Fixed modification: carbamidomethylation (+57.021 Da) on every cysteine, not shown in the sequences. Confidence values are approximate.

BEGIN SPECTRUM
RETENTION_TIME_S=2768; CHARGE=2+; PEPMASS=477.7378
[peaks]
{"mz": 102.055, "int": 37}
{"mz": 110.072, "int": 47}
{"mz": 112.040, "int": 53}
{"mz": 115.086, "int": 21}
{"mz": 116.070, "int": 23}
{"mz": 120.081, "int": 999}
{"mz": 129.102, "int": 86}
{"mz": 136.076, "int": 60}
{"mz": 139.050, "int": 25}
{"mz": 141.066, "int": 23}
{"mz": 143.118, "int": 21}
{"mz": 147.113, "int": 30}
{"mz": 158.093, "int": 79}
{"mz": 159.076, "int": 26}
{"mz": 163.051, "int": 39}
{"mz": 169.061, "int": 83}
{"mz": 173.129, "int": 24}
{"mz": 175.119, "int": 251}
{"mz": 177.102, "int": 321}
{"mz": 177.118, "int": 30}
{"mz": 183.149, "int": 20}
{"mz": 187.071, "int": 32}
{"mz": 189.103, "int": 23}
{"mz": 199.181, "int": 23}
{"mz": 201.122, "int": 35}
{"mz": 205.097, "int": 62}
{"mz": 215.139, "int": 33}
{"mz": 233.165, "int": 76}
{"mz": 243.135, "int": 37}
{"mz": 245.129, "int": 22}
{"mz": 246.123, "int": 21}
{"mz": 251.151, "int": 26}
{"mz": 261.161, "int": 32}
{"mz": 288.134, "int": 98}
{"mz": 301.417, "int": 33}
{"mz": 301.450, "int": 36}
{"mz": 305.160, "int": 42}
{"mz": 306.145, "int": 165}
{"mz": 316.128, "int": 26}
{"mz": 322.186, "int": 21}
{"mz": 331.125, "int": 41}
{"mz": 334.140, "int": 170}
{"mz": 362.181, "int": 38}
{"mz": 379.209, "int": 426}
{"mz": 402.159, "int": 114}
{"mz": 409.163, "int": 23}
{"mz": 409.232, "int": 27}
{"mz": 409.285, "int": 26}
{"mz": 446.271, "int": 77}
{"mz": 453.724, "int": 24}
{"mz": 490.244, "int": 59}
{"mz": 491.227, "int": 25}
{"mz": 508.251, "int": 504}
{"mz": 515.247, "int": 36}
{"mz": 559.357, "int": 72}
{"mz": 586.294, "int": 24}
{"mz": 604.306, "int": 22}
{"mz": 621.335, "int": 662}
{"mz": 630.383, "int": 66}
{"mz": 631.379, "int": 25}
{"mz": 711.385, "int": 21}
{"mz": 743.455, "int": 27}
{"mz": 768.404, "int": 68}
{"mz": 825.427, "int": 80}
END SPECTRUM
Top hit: (+42.01)-SGFLEGFR (0.99)
Formula: C44H63N11O13; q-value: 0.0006; Species: Equus caballus; Observed mass: 953.461 Da; Residues whose order the peaks leave open: none
Assigned peaks: [(175.12, "y1 +R"), (322.19, "y2 +F"), (379.21, "y3 +G"), (508.25, "y4 +E"), (621.34, "y5 +L"), (768.40, "y6 +F"), (825.43, "y7 +G"), (187.07, "b2 +(+42.01)-SG"), (334.14, "b3 +F"), (158.09, "y1-NH3"), (305.16, "y2-NH3"), (362.18, "y3-NH3"), (490.24, "y4-H2O"), (491.23, "y4-NH3"), (604.31, "y5-NH3"), (169.06, "b2-H2O"), (316.13, "b3-H2O"), (102.06, "a1"), (159.08, "a2"), (306.15, "a3"), (177.10, "int. GF-CO"), (205.10, "int. GF"), (215.14, "int. LE-CO"), (233.17, "int. FL-CO"), (243.14, "int. LE"), (261.16, "int. FL"), (120.08, "immonium F")]

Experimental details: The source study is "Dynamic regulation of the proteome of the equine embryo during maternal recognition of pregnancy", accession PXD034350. Organism(s): Equus caballus. The sample: material: embryo (conceptus). Proteins were cut into peptides with trypsin. Recorded with HCD fragmentation (instrument: Q Exactive HF).